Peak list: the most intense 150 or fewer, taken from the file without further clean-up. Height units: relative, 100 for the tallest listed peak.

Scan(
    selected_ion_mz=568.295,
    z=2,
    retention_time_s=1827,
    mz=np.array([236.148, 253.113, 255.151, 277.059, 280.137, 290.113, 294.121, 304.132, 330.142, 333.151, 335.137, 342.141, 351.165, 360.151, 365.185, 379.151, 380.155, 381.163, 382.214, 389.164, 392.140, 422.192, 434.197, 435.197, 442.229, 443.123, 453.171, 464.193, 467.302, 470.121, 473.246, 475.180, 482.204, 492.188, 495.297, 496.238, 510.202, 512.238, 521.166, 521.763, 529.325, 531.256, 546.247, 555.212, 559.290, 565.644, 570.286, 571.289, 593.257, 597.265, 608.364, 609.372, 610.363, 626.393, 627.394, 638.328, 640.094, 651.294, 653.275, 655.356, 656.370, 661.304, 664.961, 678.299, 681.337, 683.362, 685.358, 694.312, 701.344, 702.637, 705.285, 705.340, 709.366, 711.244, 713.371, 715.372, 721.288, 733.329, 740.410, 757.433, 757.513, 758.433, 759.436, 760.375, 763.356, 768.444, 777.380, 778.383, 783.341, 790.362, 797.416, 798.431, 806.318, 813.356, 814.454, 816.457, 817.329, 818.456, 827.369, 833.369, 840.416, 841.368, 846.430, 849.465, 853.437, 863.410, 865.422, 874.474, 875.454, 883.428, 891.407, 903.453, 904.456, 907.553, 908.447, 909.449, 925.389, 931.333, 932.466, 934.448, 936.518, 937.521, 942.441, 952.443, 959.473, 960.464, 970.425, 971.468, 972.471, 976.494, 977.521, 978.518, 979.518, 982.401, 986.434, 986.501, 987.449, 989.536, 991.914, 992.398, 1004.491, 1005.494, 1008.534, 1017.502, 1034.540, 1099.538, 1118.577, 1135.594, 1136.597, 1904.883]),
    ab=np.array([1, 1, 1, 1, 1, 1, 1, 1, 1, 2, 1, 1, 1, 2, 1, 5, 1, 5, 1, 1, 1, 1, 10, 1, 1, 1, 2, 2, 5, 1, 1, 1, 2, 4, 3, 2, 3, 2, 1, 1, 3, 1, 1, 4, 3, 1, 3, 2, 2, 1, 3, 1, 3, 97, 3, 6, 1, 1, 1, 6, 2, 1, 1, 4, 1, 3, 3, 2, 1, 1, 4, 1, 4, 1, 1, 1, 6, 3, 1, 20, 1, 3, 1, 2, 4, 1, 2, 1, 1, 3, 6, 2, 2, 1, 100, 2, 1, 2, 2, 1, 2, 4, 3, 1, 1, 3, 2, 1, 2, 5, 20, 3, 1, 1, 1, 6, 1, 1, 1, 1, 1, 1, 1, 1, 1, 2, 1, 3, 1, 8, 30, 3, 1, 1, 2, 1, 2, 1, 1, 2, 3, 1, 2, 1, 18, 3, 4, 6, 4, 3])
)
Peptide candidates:
1. TGYGMPRQIL	very high, 99%
Modified residues: none
Elemental formula: C50H82N14O14S
Theoretical neutral mass: 1134.5856 Da
Explained intensity: 61%
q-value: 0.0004
Order not fixed by the main ion series: P6-R7
Annotated peaks:
m/z 814.454: y7
m/z 626.393: y5
m/z 977.521: y8
m/z 757.433: y6
m/z 891.407: b8
m/z 1034.540: y9
m/z 976.494: a9
m/z 1135.594: precursor
m/z 797.416: y7-NH3
m/z 379.151: b4
m/z 1136.597: precursor+i
m/z 763.356: b7
m/z 492.188: b5-H2O
m/z 863.410: a8
m/z 510.202: b5
m/z 758.433: y6+i
m/z 495.297: int PRQI
m/z 978.518: y8+i
m/z 627.394: y5+i
m/z 559.290: precursor-H2O(2+)
m/z 1004.491: b9
m/z 482.204: a5
m/z 798.431: y7-NH3+i
m/z 979.518: y8+2i
m/z 759.436: y6+2i
m/z 740.410: y6-NH3
m/z 382.214: int PRQ
m/z 351.165: a4
m/z 1017.502: y9-NH3
m/z 304.132: b3-H2O
m/z 1005.494: b9+i
m/z 380.155: b4+i

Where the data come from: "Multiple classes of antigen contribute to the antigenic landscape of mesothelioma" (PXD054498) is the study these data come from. The sample comes from Homo sapiens. The sample: material: pleural effusion cells; clinical group: epithelioid malignant pleural mesothelioma; extract: HLA class I peptides (W6/32 immunoprecipitation). Sample preparation did not include digestion with a protease. Instrument used: Bruker Daltonics timsTOF series.